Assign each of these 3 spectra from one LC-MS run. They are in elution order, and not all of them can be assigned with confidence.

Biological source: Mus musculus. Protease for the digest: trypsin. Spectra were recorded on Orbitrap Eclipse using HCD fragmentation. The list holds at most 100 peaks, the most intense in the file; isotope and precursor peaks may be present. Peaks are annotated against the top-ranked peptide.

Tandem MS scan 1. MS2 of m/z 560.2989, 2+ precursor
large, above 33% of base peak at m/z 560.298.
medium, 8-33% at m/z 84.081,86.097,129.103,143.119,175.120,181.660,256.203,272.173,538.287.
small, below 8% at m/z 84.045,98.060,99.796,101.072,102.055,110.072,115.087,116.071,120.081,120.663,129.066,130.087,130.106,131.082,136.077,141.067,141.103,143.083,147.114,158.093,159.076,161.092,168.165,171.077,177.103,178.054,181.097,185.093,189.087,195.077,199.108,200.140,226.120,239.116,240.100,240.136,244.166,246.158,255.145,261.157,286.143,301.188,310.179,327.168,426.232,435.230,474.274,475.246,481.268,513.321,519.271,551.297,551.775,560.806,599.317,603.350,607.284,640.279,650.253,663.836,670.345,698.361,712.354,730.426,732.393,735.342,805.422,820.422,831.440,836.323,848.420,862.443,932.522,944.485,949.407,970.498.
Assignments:
| m/z | ion |
|---|---|
| 84.045 | Imm-E-H2O |
| 86.097 | Imm-L/I |
| 101.072 | Imm-Q |
| 102.055 | Imm-E |
| 131.082 | a1 |
| 136.077 | Imm-Y |
| 158.093 | y1-NH3 |
| 159.076 | b1 |
| 175.120 | y1 |
| 255.145 | y2-NH3 |
| 272.173 | y2 |
| 481.268 | y7++ |
| 513.321 | y4 |
| 551.297 | parent-H2O++ |
| 560.298 | parent++ |
| 607.284 | b4 |
| 735.342 | b5 |
| 805.422 | y6 |
| 848.420 | b6 |
| 944.485 | y7-NH3 |
Proposed peptides:
  (cam)-TRYEQLPR	65%
  TRYE(cam)QLPR	15%
  another sequence or form	20%

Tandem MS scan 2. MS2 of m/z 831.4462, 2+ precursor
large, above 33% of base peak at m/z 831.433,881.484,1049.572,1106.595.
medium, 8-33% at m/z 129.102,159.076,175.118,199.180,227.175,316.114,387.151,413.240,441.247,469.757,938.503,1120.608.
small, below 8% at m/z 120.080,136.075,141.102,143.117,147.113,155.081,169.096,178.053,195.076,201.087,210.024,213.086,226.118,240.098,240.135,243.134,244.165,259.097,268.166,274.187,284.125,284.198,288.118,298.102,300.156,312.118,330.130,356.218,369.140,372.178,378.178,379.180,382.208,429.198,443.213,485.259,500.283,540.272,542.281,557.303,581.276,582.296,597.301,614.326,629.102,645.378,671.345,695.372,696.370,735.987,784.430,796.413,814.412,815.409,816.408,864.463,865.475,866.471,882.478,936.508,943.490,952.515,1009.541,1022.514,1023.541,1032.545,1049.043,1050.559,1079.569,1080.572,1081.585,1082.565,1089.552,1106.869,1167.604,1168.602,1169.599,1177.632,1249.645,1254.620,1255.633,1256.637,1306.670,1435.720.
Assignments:
| m/z | ion |
|---|---|
| 175.118 | y1 |
| 199.180 | a2 |
| 226.118 | internal APG |
| 227.175 | b2 |
| 240.135 | internal APA |
| 268.166 | internal PGI |
| 274.187 | y2 |
| 356.218 | b3 |
| 369.140 | internal EE(cam)A-H2O |
| 382.208 | internal PGIN |
| 387.151 | internal EE(cam)A |
| 429.198 | internal IEE(cam) |
| 441.247 | y8++ |
| 500.283 | y4 |
| 542.281 | b4 |
| 597.301 | y5-NH3 |
| 614.326 | y5 |
| 784.430 | y7 |
| 864.463 | y8-NH3 |
| 881.484 | y8 |
| 952.515 | y9 |
| 1032.545 | y10-NH3 |
| 1049.572 | y10 |
| 1120.608 | y11 |
| 1306.670 | y12 |
| 1435.720 | y13 |
Proposed peptides:
  IIEE(cam)APAPGINPEVR	45%
  IIE(cam)EAPAPGINPEVR	25%
  another sequence or form	30%

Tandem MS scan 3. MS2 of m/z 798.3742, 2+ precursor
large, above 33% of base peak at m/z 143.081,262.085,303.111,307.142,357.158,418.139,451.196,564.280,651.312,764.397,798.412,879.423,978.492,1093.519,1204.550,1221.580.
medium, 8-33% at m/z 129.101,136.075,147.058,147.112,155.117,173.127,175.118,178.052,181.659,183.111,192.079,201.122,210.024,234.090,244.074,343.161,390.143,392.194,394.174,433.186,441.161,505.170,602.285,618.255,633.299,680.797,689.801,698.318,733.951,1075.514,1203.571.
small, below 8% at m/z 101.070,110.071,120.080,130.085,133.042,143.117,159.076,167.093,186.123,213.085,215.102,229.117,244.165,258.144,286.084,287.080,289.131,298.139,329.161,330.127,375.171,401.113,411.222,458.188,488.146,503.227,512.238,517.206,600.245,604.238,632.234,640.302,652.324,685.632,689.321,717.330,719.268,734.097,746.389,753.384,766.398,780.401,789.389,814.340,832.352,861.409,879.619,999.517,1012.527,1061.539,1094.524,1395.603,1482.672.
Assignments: no assignments
Proposed peptides: unknown